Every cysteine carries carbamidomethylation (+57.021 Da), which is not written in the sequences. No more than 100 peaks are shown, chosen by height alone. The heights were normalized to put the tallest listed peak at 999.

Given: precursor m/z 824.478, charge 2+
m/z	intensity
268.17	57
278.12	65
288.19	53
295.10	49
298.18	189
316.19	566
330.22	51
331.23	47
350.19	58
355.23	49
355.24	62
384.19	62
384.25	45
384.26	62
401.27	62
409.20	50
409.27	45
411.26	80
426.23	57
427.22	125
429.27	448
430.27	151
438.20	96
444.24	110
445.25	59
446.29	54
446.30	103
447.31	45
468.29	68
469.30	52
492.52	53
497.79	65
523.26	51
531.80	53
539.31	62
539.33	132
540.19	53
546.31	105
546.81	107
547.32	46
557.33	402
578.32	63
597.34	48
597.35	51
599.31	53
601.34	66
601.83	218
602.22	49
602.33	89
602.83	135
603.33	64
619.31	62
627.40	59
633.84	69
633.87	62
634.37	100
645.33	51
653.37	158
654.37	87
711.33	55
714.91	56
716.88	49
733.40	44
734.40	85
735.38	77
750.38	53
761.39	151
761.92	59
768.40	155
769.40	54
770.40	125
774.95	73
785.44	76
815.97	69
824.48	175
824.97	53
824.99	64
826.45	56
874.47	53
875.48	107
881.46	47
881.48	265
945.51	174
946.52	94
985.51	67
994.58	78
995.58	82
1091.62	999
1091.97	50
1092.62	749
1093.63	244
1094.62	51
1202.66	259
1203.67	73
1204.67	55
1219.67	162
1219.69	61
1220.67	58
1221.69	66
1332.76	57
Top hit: TTLIQPLIDNAHLAK
Estimated probability: 99%
Calculated mass: 1646.9356 Da | Intensity explained: 59% | Precursor neutral mass: 1646.941 Da | Residues whose order the peaks leave open: T1-L3, H12-K15
Assigned peaks: 288.19 [a3], 298.18 [b3-H2O], 316.19 [b3], 411.26 [b4-H2O], 429.27 [b4], 430.27 [b4 isotope], 468.29 [y4], 497.79 [y9 2+], 539.31 [b5-H2O], 539.33 [y5], 546.31 [y10 2+], 546.81 [y10 2+ isotope], 557.33 [b5], 601.34 [y11-H2O 2+], 601.83 [y11-NH3 2+], 602.33 [y11-NH3 2+ isotope], 653.37 [y6], 654.37 [y6 isotope], 714.91 [y13-NH3 2+], 750.38 [y7-H2O], 768.40 [y7], 769.40 [y7 isotope], 815.97 [precursor-NH3 2+], 824.48 [precursor 2+], 881.48 [y8], 994.58 [y9], 995.58 [b9], 1091.62 [y10], 1092.62 [y10 isotope], 1093.63 [y10 2nd isotope], 1202.66 [y11-NH3], 1203.67 [y11-NH3 isotope], 1204.67 [y11-NH3 2nd isotope], 1219.69 [y11], 1332.76 [y12]

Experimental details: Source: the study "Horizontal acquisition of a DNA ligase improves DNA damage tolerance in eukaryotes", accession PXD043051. organism=Adineta vaga. Experimental condition: material: whole animal soluble protein extract. Protease for the digest: trypsin. The spectra were recorded on timsTOF Pro.